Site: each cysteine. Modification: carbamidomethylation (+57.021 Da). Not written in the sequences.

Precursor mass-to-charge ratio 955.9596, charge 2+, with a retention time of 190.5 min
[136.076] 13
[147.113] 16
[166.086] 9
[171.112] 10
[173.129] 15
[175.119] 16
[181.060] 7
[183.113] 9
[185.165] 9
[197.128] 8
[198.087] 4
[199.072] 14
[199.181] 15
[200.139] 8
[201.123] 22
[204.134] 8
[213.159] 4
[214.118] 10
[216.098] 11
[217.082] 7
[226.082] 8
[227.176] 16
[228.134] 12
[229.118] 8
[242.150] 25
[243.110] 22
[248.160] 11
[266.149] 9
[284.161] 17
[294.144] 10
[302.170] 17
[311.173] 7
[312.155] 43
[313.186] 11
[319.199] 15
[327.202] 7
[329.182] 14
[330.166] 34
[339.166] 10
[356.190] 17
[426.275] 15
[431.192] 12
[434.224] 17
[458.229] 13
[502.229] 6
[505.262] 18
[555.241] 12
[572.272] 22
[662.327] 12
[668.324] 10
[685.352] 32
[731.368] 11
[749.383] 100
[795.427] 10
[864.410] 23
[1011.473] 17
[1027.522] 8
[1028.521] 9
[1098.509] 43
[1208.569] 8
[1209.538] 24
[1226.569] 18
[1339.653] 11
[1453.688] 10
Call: (ac)-SSIQNLQSFDPFADATK - confident, 99%
Formula: C84H127N21O30
Error: -0.6 ppm
Bond coverage: 14 of 16
Stretches of unproven order: S1-S2, P11-F12
Identified fragments: 147.113 -> y1; 173.129 -> internal SI-CO; 183.113 -> internal SI-H2O; 198.087 -> internal QS-H2O; 199.072 -> b2-H2O; 200.139 -> internal NL-CO; 201.123 -> internal SI; 216.098 -> internal QS; 217.082 -> b2; 228.134 -> internal NL; 242.150 -> internal IQ; 243.110 -> internal QN; 248.160 -> y2; 302.170 -> a3; 311.173 -> internal SIQ-H2O; 312.155 -> b3-H2O; 319.199 -> y3; 329.182 -> internal SIQ; 330.166 -> b3; 356.190 -> internal IQN; 431.192 -> internal DPFA; 434.224 -> y4; 458.229 -> b4; 502.229 -> internal PFADA; 505.262 -> y5; 555.241 -> b5-NH3; 572.272 -> b5; 668.324 -> b6-NH3; 685.352 -> b6; 731.368 -> y7-H2O; 749.383 -> y7; 864.410 -> y8; 1011.473 -> y9; 1098.509 -> y10; 1208.569 -> y11-H2O; 1209.538 -> y11-NH3; 1226.569 -> y11; 1339.653 -> y12; 1453.688 -> y13

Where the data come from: Biological source: Taeniopygia guttata. Peptides were produced with trypsin as the protease. Spectra were recorded on Q Exactive using HCD fragmentation.